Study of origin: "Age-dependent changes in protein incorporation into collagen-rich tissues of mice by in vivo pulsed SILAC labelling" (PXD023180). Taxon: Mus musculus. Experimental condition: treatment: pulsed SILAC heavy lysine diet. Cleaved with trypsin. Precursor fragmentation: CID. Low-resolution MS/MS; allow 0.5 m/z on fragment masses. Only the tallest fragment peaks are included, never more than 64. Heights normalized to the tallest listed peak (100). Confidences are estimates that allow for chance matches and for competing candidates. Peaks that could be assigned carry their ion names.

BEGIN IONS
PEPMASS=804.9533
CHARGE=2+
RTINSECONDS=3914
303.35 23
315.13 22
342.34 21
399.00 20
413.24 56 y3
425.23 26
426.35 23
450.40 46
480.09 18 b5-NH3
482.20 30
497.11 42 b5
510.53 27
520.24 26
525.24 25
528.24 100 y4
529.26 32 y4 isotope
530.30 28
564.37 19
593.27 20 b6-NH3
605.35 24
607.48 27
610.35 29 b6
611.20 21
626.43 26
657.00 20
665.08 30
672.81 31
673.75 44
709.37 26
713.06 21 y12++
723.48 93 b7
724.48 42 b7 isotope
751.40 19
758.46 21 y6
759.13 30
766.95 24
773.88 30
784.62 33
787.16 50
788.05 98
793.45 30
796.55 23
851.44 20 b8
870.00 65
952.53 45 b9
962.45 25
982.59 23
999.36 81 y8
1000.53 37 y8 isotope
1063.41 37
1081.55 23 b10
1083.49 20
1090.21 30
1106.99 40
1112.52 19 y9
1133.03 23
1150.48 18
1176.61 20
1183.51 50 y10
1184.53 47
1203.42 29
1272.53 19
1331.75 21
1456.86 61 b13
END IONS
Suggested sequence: ALLQAILQTEDM[+15.9949]LK[+6.0201] (very strong)
PTMs: oxidation on M12 and a heavy SILAC label on K14
Calculated mass: 1607.8900 Da
Mass error: +1.3 ppm
Explained intensity: 38%
Backbone bonds with an ion: 10 of 13
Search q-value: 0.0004
Species: Mus musculus
Measured neutral mass: 1607.892 Da
Order not shown by the fragments: A1-L2, L3-Q4, M12-L13